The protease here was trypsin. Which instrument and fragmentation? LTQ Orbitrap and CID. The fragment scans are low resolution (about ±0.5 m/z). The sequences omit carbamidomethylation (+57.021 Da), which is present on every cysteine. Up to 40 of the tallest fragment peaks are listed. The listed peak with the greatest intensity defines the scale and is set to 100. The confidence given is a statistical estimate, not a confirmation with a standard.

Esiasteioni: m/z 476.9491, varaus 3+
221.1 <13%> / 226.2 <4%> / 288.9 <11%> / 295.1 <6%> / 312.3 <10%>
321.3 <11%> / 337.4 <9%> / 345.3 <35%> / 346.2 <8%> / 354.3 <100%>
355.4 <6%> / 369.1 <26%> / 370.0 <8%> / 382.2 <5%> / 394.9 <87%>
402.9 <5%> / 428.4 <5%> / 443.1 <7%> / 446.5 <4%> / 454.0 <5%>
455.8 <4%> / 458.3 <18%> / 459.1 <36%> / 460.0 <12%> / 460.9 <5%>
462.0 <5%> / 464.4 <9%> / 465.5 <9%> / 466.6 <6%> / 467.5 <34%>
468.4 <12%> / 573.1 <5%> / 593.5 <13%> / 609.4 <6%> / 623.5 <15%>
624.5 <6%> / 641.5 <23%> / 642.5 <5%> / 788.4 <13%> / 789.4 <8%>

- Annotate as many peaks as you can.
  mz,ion
226.2,y2-H2O
288.9,b5(2+)
321.3,y6(2+)
337.4,b6(2+)
354.3,a3 or y3-H2O
382.2,b3
394.9,b7(2+)
573.1,y11(2+)
593.5,b11(2+)
641.5,y6
642.5,y6+i
788.4,b7
789.4,b7+i

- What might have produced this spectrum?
  RKPPPPDPATKPK
Certainty: 99%
Lower-ranked matches: -

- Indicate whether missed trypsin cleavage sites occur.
  Missed after R1; count 1.